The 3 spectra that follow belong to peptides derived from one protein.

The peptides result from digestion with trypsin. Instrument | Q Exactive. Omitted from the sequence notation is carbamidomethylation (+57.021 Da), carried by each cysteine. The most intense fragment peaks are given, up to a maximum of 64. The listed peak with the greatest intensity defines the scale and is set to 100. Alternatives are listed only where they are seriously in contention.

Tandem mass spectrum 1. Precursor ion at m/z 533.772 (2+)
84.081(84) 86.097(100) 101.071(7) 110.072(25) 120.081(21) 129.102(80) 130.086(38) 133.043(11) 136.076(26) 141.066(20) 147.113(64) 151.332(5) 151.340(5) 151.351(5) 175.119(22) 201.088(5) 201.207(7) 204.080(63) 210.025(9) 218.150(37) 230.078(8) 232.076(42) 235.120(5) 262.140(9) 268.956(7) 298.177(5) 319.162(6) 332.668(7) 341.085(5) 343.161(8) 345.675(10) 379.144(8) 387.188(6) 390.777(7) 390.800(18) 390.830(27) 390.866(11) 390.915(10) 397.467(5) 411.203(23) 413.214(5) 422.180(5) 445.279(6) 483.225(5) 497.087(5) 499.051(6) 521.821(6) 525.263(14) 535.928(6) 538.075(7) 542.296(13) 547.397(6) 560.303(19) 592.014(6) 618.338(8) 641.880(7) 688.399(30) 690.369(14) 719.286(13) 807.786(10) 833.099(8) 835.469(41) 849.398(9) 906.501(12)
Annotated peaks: y1 = 147.11 | y2 = 218.15 | y4 = 445.28 | y5 = 560.30 | y6 = 688.40 | y7 = 835.47 | y8 = 906.50 | b2 = 232.08 | b3 = 379.14 | b7 = 849.40 | y1-H2O = 129.10 | y1-NH3 = 130.09 | y5-H2O = 542.30 | b6-NH3 = 719.29 | a1 = 133.04 | a2 = 204.08 | parent-NH3^2 = 525.26 | int DN = 230.08 | int DNL = 343.16 | imm K-NH3 = 84.08 | imm L/I = 86.10 | imm F = 120.08
Call: CAFKDNLAK 99%

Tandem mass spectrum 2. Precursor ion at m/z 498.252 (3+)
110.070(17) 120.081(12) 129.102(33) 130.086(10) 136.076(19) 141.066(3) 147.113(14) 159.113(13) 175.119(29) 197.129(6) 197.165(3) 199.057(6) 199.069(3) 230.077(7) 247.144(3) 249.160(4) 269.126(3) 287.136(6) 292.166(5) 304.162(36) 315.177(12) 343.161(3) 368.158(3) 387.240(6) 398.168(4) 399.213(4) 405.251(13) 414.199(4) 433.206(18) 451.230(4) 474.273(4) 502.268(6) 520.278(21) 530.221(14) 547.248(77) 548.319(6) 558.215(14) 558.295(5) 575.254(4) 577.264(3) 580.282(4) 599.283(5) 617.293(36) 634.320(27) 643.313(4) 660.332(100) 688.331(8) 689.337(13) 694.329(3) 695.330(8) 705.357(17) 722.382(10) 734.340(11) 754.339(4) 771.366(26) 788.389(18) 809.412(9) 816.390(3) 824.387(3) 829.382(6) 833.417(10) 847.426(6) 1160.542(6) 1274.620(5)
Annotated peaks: y1 = 175.12 | y2 = 304.16 | y3 = 433.21 | y4 = 547.25 | y5 = 660.33 | y6 = 788.39 | b2 = 292.17 | b3 = 405.25 | b4 = 520.28 | b5 = 634.32 | b6 = 705.36 | b7 = 833.42 | y2-NH3 = 287.14 | y4-NH3 = 530.22 | y6-NH3 = 771.37 | b3-H2O = 387.24 | b4-H2O = 502.27 | b5-NH3 = 617.29 | b6-NH3 = 688.33 | b7-NH3 = 816.39 | int DN = 230.08 | int LDN = 343.16 | int LDNA = 414.20 | imm Y = 136.08
Call: KYLDNAQLNEER 99%

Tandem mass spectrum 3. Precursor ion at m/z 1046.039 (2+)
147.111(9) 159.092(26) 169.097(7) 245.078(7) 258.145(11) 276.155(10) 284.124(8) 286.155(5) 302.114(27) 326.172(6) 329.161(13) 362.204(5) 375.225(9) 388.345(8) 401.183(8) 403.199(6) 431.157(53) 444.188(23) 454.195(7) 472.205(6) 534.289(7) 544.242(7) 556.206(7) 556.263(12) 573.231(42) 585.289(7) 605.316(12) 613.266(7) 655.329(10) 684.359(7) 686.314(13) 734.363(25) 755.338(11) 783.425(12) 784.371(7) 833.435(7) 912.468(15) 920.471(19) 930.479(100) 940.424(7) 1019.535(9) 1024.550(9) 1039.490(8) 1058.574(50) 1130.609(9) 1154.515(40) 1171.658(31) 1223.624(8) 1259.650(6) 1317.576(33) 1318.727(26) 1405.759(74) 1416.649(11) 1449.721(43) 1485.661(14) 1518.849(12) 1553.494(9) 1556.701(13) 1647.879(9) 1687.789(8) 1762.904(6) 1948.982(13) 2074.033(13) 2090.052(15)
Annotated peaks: y1 = 147.11 | y2 = 276.16 | y3 = 375.23 | y5 = 605.32 | y6 = 734.36 | y8 = 930.48 | y9 = 1058.57 | y10 = 1171.66 | y11 = 1318.73 | y12 = 1405.76 | y13 = 1518.85 | y14 = 1647.88 | y15 = 1762.90 | y16 = 1948.98 | b2 = 329.16 | b3 = 444.19 | b4 = 573.23 | b5 = 686.31 | y2-H2O = 258.15 | y8-H2O = 912.47 | b6-H2O = 755.34 | int DE = 245.08 | int WD = 302.11 | int PVE = 326.17 | int WDE = 431.16 | int WDEI = 544.24 | int PVETE = 556.26 | int PVETEV = 655.33 | imm W = 159.09
Call: (carb)-VWDEISFIKPVETEVEK 90%

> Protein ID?
Cytoplasmic filament protein A (cfpA, Q9RR47, Treponema phagedenis).

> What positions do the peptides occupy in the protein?
CAFKDNLAK (191-199), KYLDNAQLNEER (391-402), VWDEISFIKPVETEVEK (469-485).

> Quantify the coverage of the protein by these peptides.
Coverage = 38/679 residues = 6%.